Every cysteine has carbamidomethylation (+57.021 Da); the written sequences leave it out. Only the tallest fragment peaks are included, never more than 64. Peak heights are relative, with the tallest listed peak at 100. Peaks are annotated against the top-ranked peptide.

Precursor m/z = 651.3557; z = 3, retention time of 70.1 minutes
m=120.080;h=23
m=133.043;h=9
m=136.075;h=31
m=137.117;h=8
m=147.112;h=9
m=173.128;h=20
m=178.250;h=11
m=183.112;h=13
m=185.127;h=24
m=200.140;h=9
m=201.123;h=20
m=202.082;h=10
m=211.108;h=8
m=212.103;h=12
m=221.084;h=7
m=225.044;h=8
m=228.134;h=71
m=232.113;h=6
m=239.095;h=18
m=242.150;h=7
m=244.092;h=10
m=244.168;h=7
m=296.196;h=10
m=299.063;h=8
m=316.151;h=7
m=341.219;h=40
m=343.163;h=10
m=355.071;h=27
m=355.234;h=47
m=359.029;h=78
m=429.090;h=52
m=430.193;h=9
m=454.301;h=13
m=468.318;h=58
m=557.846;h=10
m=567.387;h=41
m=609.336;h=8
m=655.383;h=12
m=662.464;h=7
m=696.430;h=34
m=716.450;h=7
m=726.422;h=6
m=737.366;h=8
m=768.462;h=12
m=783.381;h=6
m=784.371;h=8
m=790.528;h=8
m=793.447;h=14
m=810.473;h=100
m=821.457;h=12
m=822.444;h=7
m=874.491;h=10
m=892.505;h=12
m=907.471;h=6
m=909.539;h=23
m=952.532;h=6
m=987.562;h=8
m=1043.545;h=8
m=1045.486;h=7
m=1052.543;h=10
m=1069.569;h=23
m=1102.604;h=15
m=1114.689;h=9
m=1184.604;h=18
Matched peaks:
- y1 +R[Label:13C(6)15N(4)], 185.127
- y3 +GI, 355.234
- y4 +I, 468.318
- y5 +V, 567.387
- y6 +E, 696.430
- y7 +N, 810.473
- y8 +V, 909.539
- y9 +C, 1069.569
- y10 +D, 1184.604
- b2 +LN, 228.134
- b3 +I, 341.219
- b4 +I, 454.301
- b6 +SN, 655.383
- b7 +L, 768.462
- y7-NH3, 793.447
- y8-NH3, 892.505
- y9-NH3, 1052.543
- b2-NH3, 211.108
- a2, 200.140
- internal IS-CO, 173.128
- internal IS-H2O, 183.112
- internal IS, 201.123
- internal SN, 202.082
- internal NE, 244.092
- internal NLD, 343.163
- internal SNLD, 430.193
- imm(C(cam)), 133.043
Match: LNIISNLDCVNEVIGIR[Label:13C(6)15N(4)] - 0.99
Modifications: a heavy SILAC label on R17
Chemical formula: C77[13C]6H144N20[15N]4O27S
Calculated mass: 1951.0436 Da
Mass error: +0.8 ppm
Matched intensity: 58%
Bonds covered: 13 of 16
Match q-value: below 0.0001

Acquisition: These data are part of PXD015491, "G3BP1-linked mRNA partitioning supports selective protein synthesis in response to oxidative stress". Organism of origin: Homo sapiens. The study asks how the stress granule nucleator G3BP1 partitions mRNAs and proteins under arsenite-induced oxidative stress in prostate cancer PC-3 cells. For proteomics, APEX proximity labelling compared heavy SILAC cells expressing APEX-G3BP1 with light SILAC cells expressing empty APEX vector, with or without arsenite. Biotinylated proteins were pulled down with streptavidin and the light and heavy samples were mixed per run. Conditions of this sample: strain: PC-3; material: cells; extract: streptavidin pull-down of APEX-biotinylated proteins; silac mix: light empty-vector APEX control and heavy APEX-G3BP1. For digestion, trypsin was used. Instrument = Orbitrap Fusion Lumos; fragmentation = HCD.